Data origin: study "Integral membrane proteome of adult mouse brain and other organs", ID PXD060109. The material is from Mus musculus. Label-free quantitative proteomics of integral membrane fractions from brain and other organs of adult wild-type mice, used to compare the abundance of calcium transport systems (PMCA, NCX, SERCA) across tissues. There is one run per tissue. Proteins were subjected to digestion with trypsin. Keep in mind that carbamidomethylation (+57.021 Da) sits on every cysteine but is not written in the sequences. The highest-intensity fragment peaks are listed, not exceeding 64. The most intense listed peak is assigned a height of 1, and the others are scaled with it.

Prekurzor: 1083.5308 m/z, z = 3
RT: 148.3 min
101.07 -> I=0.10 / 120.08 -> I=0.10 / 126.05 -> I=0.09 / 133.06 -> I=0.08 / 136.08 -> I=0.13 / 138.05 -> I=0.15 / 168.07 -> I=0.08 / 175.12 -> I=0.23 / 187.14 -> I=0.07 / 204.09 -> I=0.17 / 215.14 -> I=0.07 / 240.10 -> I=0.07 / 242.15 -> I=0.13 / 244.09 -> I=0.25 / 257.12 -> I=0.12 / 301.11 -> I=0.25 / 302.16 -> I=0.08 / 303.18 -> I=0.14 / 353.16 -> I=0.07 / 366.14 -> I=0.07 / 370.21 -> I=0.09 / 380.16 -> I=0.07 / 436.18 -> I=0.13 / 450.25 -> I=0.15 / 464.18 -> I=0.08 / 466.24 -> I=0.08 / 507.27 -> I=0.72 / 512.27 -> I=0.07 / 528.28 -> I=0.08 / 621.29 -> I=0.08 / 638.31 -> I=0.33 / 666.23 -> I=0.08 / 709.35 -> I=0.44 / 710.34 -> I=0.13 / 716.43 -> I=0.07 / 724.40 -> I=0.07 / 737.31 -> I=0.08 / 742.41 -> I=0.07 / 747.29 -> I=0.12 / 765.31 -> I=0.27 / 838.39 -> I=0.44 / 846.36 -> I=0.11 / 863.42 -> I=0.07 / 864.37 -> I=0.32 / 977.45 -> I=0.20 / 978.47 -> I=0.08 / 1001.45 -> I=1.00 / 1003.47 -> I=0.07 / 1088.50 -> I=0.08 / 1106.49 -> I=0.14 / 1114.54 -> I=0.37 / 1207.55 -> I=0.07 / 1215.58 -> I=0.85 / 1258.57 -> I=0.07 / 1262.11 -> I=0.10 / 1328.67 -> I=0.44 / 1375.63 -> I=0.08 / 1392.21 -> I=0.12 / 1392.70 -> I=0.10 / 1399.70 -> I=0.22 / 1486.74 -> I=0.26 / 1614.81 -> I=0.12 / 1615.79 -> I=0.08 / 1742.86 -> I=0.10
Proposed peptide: DQGYSDVVLETSVIQQSAITLYEAMGFQR [firm, 99%]
Modified residues: none
Formula: C142H222N36O49S
Precursor mass error: -0.0 ppm
Bond coverage: 24 of 28
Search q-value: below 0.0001
Protein: Probable N-acetyltransferase family 8 member 5 (Nat8f5, Q9QXS8)
Location: 166-194
Organism: Mus musculus
Observed mass: 3247.571 Da
Order taken from the database: D1-Q2, S5-D6, S12-I14
Peaks accounted for: 101.07: Imm-Q | 120.08: Imm-F | 136.08: Imm-Y | 175.12: y1 | 187.14: internal-IT-CO | 215.14: internal-IT | 242.15: internal-IQ | 244.09: b2 | 257.12: internal-QQ | 301.11: b3 | 303.18: y2 | 370.21: internal-IQQ | 436.18: a4 | 450.25: y3 | 464.18: b4 | 507.27: y4 | 621.29: y5-NH3 | 638.31: y5 | 666.23: b6 | 709.35: y6 | 737.31: a7 | 747.29: b7-H2O | 765.31: b7 | 838.39: y7 | 846.36: b8-H2O | 863.42: y15-NH3++ | 864.37: b8 | 977.45: b9 | 1001.45: y8 | 1088.50: b10-H2O | 1106.49: b10 | 1114.54: y9 | 1207.55: b11 | 1215.58: y10 | 1328.67: y11 | 1375.63: b13-H2O | 1399.70: y12 | 1486.74: y13 | 1614.81: y14 | 1742.86: y15